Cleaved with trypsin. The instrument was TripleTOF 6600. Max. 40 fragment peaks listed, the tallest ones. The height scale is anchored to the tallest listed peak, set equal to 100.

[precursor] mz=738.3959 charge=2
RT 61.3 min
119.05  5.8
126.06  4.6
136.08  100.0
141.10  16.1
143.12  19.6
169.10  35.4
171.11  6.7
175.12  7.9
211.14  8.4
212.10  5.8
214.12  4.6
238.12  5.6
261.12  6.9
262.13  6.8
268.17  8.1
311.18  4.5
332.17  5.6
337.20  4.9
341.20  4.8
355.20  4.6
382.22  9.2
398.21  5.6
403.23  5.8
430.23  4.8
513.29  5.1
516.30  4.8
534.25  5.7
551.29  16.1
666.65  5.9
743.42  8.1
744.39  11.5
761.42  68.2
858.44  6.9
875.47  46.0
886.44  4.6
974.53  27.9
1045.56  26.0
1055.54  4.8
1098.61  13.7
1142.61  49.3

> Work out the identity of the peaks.
immonium Y	136.08
int. PA-CO	141.10
int. PA	169.10
y1	175.12
int. PL	211.14
y5-NH3	534.25
y5	551.29
y7-H2O	743.42
y7-NH3	744.39
y7	761.42
y8-NH3	858.44
y8	875.47
y9	974.53
y10	1045.56
y11	1142.61

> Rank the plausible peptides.
GIYPAVNPLTSTSR [confident]

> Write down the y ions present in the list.
y1, y5, y7, y8, y9, y10 and y11.

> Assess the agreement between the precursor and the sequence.
The error is -0.5 ppm, given a calculated m/z of 738.3963.

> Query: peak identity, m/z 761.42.
Peak at m/z 761.42, assigned y7: the last 7 residues (PLTSTSR), charge 1+.

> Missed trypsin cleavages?
No missed cleavages.